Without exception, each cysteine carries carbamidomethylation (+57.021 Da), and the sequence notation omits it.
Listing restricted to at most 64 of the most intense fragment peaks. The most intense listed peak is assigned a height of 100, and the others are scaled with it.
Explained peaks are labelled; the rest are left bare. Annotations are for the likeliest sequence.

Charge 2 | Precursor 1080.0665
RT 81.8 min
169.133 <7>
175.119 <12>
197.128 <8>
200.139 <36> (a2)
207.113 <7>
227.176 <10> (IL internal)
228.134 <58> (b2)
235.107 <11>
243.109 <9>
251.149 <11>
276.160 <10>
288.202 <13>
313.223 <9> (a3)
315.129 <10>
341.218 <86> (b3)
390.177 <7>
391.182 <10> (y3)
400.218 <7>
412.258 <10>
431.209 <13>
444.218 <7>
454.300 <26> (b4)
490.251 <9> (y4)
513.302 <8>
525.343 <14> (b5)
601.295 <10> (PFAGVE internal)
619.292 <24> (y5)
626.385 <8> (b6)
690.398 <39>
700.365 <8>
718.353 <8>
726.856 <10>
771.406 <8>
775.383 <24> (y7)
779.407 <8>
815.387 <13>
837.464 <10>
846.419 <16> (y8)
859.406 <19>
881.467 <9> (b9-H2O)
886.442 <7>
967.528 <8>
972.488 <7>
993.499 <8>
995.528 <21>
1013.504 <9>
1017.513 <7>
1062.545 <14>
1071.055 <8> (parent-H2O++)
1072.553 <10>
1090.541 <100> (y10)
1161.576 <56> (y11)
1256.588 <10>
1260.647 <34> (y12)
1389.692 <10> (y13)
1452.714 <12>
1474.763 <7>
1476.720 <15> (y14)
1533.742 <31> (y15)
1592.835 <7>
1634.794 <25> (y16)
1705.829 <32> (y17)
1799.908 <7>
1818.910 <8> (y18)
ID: NILIATGSEVAPFAGVEVDEK
Conf.: high
Next best: none close
Modified residues: none | Theoretical neutral mass: 2158.1158 Da | Mass error: +1.2 ppm | Matched intensity: 62% | Cleavages seen: 15 of 20 | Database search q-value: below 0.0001 | From protein: Dihydrolipoyl dehydrogenase (A0A7M7G3F1) | Position in protein: 177-197 | Species: Nasonia vitripennis | Measured neutral mass: 2158.118 Da

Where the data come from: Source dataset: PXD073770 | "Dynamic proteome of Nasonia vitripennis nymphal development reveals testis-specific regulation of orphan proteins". This one is from Nasonia vitripennis. Cleaved with trypsin. Which instrument? Q Exactive HF.